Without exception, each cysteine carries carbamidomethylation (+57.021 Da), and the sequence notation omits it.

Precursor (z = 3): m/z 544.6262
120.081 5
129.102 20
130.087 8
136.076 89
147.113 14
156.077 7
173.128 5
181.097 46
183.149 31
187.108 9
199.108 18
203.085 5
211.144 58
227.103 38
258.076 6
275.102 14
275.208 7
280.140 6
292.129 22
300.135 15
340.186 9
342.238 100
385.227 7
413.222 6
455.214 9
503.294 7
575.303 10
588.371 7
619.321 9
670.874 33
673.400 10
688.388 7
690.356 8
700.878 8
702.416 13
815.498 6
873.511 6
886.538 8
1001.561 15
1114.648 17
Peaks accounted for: 147.113 y(1), 275.208 y(2), 588.371 y(5), 702.416 y(6), 815.498 y(7), 886.538 y(8), 1001.561 y(9), 1114.648 y(10), 670.874 y(12)^2, 292.129 b(2), 129.102 y(1)-H2O, 130.087 y(1)-NH3, 275.102 b(2)-NH3, 340.186 internal-PEI, 455.214 internal-PEID, 136.076 imm(Y)
Peptide: YQPEIDALNAEIKK 99%
Theoretical neutral mass: 1630.8566 Da | Matched intensity: 40% | Bond coverage: 9 of 13 | Observed mass: 1630.857 Da
Further peaks fit a co-eluting peptide: AHAPELAEQLVEAEK (3+, m/z 545.62): 280.140 b(3), 575.303 y(5), 619.321 b(6), 688.388 y(6), 690.356 b(7)

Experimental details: The specimen is from Giardia lamblia ATCC 50803. Conditions of this sample: material: trophozoite cells; medium: TYI-S-33; strain: WB-C6; genotype: parental, metronidazole sensitive. The peptides result from digestion with trypsin. Which instrument and fragmentation? Q Exactive Plus and HCD.